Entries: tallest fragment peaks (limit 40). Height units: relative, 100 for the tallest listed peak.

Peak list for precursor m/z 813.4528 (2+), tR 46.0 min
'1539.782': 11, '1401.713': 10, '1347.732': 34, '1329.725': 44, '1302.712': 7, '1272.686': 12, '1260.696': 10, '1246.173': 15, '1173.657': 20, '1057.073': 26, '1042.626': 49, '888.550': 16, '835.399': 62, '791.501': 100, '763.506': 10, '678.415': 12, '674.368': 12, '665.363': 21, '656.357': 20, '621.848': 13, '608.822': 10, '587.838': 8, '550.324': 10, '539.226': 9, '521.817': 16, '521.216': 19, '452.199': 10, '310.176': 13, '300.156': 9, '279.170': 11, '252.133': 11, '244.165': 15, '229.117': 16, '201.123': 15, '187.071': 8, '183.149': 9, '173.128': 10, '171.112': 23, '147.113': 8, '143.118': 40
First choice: KPPIEILPPGMSSIF, very strong, 99%
Intensity explained: 61%
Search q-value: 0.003
Cleavage: one end was not made by the enzyme
Order not fixed by the main ion series: K1-I6, P9-G10, I14-F15
Annotation: 173.128 = internal SI-CO, 201.123 = internal SI, 252.133 = internal PPG, 279.170 = y_2, 521.817 = b_10(2+), 550.324 = internal PPIEI, 621.848 = b_12-H2O(2+), 665.363 = b_13-H2O(2+), 674.368 = b_13(2+), 678.415 = b_6, 763.506 = a_7, 791.501 = b_7, 835.399 = y_8, 888.550 = b_8, 1042.626 = b_10, 1173.657 = b_11, 1260.696 = b_12, 1329.725 = b_13-H2O, 1347.732 = b_13

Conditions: The sample was sourced from Arabidopsis thaliana. Conditions of this sample: strain: PSB-D; material: cell suspension culture. The protein sample was treated with trypsin for digestion. Instrument of acquisition: Q Exactive.